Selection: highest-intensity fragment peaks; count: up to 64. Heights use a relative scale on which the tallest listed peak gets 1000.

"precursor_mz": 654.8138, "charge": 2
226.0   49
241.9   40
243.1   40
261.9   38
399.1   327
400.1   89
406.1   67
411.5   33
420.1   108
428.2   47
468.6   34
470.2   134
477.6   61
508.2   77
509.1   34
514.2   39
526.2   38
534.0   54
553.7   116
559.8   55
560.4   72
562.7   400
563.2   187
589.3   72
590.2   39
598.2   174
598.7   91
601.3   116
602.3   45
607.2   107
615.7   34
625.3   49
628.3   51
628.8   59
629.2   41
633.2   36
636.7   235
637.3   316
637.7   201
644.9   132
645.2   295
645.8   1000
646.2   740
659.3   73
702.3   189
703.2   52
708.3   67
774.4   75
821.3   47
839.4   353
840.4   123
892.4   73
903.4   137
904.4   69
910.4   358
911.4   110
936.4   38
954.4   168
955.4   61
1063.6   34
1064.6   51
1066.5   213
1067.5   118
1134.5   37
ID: LAGLDHTSDHSR
Est. probability: 90%
Mods: none
Chemical formula: C53H85N19O20
Monoisotopic mass: 1307.6218 Da
Measured neutral mass: 1307.613 Da
Residues the ladder does not order: G3-L4, H10-S11
Peaks accounted for:
399.1 y(3)
400.1 y(3) iso1
420.1 y(7)++
470.2 b(5)
514.2 y(4)
562.7 y(10)++
589.3 b(6)-H2O
598.2 y(11)++
601.3 y(5)
602.3 y(5) iso1
607.2 b(6)
645.8 precursor-H2O++
702.3 y(6)
703.2 y(6) iso1
708.3 b(7)
821.3 y(7)-H2O
839.4 y(7)
840.4 y(7) iso1
892.4 b(9)-H2O
910.4 b(9)
911.4 b(9) iso1
936.4 y(8)-H2O
954.4 y(8)
955.4 y(8) iso1
1134.5 b(11)

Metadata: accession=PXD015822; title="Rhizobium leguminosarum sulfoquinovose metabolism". organism=Rhizobium cf. leguminosarum. Sample details: material: whole cell lysate; treatment: sulfoquinovose. The enzyme used for digestion was trypsin. The spectra come from LTQ Orbitrap Elite, and fragmentation was by CID. Fragments were measured at unit resolution, so match them within 0.5 m/z.